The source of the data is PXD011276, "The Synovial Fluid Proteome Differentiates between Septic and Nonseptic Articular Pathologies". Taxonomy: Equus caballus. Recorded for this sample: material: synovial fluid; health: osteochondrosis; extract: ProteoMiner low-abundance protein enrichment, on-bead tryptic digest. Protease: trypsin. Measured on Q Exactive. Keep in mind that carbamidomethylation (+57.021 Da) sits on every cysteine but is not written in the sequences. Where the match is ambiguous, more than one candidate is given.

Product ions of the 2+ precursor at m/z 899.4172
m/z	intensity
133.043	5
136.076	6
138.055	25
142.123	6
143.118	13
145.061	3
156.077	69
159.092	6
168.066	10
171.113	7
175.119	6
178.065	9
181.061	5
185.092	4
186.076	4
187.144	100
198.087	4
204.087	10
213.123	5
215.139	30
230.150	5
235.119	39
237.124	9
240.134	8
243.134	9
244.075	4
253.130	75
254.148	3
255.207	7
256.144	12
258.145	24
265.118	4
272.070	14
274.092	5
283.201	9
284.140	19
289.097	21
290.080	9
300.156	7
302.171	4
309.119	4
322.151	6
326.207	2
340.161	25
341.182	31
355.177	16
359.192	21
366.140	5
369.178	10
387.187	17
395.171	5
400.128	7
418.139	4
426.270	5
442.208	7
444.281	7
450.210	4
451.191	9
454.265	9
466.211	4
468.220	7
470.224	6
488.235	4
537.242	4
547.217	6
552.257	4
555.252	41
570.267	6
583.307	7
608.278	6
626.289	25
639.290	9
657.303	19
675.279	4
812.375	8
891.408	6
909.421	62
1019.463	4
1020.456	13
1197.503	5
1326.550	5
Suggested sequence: TISGLECQPWASQSPH (confidence 99%)
Precursor error: +2.6 ppm
Bond coverage: 13 of 15
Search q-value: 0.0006
Neutral mass: 1796.820 Da
Cleavage: one end was not made by the enzyme
Order taken from the database: T1-I2, C7-Q8
Peak identities: 187.144 is a2; 253.130 is y2; 156.077 is y1; 909.421 is y8; 555.252 is y5; 235.119 is y2-H2O; 341.182 is b4-H2O; 215.139 is b2; 626.289 is y6; 340.161 is y3; 258.145 is internal ISG; 289.097 is internal CQ; 359.192 is b4; 284.140 is internal PW; 657.303 is internal PWASQS; 387.187 is internal SGLE; 355.177 is internal PWA; 272.070 is internal EC-H2O; 1020.456 is y9-NH3; 143.118 is internal GL-CO; 256.144 is internal PW-CO; 290.080 is internal EC; 451.191 is y4-NH3; 454.265 is b5-H2O; 243.134 is internal LE; 812.375 is y7; 240.134 is internal ISG-H2O; 583.307 is b6-H2O; 468.220 is y4; 171.113 is internal GL; 442.208 is internal PWAS; 400.128 is internal ECQ-H2O; 300.156 is internal GLE; 891.408 is y8-H2O; 322.151 is y3-H2O; 570.267 is internal PWASQ; 159.092 is immonium W; 608.278 is y6-H2O; 133.043 is immonium C(cam); 1197.503 is y10; 1326.550 is y11; 185.092 is internal SP; 302.171 is b3; 450.210 is y4-H2O; 537.242 is y5-H2O; 1019.463 is y9-H2O; 418.139 is internal ECQ; 145.061 is internal SG